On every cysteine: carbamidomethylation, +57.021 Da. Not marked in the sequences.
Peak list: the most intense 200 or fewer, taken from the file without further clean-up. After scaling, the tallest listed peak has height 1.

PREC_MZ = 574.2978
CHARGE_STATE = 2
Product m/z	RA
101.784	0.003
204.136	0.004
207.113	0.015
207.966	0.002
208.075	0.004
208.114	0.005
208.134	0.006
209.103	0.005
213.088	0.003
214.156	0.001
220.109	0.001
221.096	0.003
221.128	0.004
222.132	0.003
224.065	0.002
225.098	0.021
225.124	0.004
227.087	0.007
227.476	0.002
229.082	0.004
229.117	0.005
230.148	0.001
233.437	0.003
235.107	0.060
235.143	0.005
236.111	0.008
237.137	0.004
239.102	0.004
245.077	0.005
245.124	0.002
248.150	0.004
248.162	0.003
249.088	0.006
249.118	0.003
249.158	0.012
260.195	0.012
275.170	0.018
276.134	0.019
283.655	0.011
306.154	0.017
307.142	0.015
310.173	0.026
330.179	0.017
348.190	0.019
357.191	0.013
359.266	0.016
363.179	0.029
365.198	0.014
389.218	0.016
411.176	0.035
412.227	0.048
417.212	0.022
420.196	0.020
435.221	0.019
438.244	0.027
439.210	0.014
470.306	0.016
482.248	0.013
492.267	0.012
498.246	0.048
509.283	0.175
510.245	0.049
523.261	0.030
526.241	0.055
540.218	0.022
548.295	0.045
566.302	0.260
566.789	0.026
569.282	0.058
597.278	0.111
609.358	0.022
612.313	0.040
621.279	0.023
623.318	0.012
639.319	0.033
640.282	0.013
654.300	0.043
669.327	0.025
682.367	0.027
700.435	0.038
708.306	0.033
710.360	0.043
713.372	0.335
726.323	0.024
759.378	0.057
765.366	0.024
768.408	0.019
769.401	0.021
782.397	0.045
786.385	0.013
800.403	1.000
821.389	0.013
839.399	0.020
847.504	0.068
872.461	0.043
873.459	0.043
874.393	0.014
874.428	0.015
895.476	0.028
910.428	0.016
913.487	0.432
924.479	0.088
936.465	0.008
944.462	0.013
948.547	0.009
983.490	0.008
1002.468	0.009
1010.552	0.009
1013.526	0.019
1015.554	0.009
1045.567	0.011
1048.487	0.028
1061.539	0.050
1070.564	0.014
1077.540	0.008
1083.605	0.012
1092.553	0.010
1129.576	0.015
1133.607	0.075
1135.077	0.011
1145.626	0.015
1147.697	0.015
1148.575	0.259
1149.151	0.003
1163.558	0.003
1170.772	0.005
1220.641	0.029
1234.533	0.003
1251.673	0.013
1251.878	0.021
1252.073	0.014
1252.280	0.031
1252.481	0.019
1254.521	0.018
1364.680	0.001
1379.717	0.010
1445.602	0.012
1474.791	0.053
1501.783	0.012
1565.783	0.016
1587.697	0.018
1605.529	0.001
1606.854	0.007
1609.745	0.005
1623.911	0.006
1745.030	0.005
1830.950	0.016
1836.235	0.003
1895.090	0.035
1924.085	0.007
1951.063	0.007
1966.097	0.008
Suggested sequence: AYISFGPHAGK
Certainty: 99%
Next best: nothing close
Modified residues: none
Formula: C54H78N14O14
Calculated monoisotopic mass: 1146.5822 Da
Bond coverage: 8 of 10
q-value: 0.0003
Observed mass: 1146.581 Da
Order not shown by the fragments: A1-Y2, G10-K11
Ions assigned: y2+ (204.136), y3+ (275.170), y4+ (412.227), y5+ (509.283), y6+ (566.302), y6++ (283.655), y7+ (713.372), y7++ (357.191), y8+ (800.403), y9+ (913.487), b2+ (235.107), b3+ (348.190), b4+ (435.221), b6+ (639.319), b9+ (944.462), y8-H2O+ (782.397), y9-H2O+ (895.476), b3-H2O+ (330.179), b4-H2O+ (417.212), a2+ (207.113), int. HA (209.103), int. PHA (306.154), int. GPHA (363.179), int. FGPH (439.210), a2+ 13C (208.114), b2+ 13C (236.111)

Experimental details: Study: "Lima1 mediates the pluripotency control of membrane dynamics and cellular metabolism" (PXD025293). Material from Mus musculus was analysed. The proteins were cleaved with trypsin. Instrument: timsTOF Pro. Where isotope peaks gave a fragment's charge, it was converted to its singly charged m/z.